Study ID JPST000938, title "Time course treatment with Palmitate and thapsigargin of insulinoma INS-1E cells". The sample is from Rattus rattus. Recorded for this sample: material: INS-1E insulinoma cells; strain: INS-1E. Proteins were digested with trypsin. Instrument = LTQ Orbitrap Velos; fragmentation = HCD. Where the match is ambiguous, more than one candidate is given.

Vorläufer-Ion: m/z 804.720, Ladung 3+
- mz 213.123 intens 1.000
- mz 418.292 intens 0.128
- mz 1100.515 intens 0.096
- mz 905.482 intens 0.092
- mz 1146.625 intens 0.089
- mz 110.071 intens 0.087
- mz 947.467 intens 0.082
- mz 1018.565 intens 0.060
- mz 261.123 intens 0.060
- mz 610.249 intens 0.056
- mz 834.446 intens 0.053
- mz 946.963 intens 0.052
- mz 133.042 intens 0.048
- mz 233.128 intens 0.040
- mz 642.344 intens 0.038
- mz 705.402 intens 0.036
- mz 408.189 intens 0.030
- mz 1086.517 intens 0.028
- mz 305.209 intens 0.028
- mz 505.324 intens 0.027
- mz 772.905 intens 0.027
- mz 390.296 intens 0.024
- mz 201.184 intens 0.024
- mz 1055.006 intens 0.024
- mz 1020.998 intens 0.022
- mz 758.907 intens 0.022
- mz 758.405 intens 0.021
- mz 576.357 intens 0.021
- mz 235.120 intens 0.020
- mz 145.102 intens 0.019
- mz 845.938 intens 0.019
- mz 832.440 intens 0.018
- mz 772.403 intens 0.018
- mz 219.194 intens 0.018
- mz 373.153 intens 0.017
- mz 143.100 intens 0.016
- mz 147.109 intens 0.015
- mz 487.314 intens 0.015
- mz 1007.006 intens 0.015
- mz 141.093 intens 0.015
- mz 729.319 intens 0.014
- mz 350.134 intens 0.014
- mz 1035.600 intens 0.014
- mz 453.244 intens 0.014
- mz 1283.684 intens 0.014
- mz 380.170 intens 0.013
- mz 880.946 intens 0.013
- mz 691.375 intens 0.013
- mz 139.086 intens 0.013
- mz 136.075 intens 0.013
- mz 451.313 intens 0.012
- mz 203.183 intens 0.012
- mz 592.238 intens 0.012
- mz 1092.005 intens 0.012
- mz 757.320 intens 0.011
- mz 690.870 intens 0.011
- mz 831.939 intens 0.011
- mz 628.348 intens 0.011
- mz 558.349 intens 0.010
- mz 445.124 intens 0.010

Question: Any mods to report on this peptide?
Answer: Yes - an iTRAQ 8-plex tag on the N-terminus and carbamidomethylation on C16.

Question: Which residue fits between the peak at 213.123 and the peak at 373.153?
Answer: The residue matching the gap of 160.030 is cysteine (C) with carbamidomethylation, residue mass 160.031.

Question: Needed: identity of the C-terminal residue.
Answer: Proline, written P.

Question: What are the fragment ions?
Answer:
mz,ion
110.071,H immonium
133.042,C(cam) immonium
136.075,Y immonium
213.123,y(2)
233.128,int PY-CO
235.120,int HP
261.123,int PY
305.209,whole tag
350.134,int FSD
373.153,y(3)
390.296,a(1)
408.189,int PYF
418.292,b(1)
487.314,b(2)-H2O
505.324,b(2)
558.349,b(3)-H2O
576.357,b(3)
610.249,int PYFSD
642.344,b(9) 2+
690.870,b(10) 2+
691.375,b(10) 2+ isotope
705.402,b(4)
757.320,int PYFSDF
772.403,b(11) 2+
772.905,b(11) 2+ isotope
834.446,b(5)
845.938,b(12) 2+
880.946,b(13)-NH3 2+
905.482,b(6)
946.963,b(14) 2+
947.467,b(14) 2+ isotope
1018.565,b(7)
1092.005,b(16)-NH3 2+
1100.515,b(16) 2+
1146.625,b(8)
1283.684,b(9)

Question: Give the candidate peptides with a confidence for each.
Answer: [iTRAQ8plex]-ISAEEALQHPYFSDFC[Carbamidomethyl]PP - secure